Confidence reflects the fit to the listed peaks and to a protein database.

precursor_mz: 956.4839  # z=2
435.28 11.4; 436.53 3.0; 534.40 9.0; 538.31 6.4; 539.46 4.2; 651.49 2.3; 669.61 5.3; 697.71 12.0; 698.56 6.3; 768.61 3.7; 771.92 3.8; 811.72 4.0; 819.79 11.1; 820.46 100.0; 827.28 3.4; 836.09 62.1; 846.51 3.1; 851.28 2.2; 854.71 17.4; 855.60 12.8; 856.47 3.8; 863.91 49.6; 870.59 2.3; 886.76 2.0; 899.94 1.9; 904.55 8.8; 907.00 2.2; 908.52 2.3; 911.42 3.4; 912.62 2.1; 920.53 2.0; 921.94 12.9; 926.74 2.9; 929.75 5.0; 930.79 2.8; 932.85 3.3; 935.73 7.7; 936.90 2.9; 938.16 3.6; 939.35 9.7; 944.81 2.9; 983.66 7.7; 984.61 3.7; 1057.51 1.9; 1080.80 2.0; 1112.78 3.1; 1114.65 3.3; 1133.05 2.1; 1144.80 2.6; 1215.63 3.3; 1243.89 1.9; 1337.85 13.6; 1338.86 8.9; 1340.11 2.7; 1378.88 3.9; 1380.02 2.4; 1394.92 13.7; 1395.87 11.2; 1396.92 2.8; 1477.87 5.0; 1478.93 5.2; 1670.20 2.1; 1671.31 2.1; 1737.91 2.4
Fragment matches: y3 = 435.28 | y4 = 534.40 | y5 = 697.71 | y6 = 768.61 | y8 = 983.66 | y9 = 1112.78 | y11 = 1337.85 | y11^2 = 669.61 | y12 = 1394.92 | y15^2 = 863.91 | b9 = 929.75 | b10 = 1057.51 | b11 = 1144.80 | b12 = 1215.63 | b13 = 1378.88 | b14 = 1477.87 | b16 = 1737.91 | y15-H2O^2 = 854.71 | y5 isotope = 698.56 | b9 isotope = 930.79 | y8 isotope = 984.61 | y11 isotope = 1338.86 | b13 isotope = 1380.02 | y12 isotope = 1395.87 | b14 isotope = 1478.93
Match: VSSPFGPQEQSAYVFIR 0.99
PTMs: none
Molecular formula: C88H130N22O26
Mass error: +0.3 ppm
Taxon: Mus musculus

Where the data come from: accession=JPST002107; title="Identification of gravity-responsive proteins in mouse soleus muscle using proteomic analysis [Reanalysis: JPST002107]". The sample was prepared from Mus musculus. Sample conditions: strain: C57BL/6J; material: soleus muscle; treatment: hindlimb unloading. The sample was digested using trypsin. Acquisition was done on LTQ Orbitrap Elite. Fragments were measured at unit resolution, so match them within 0.5 m/z.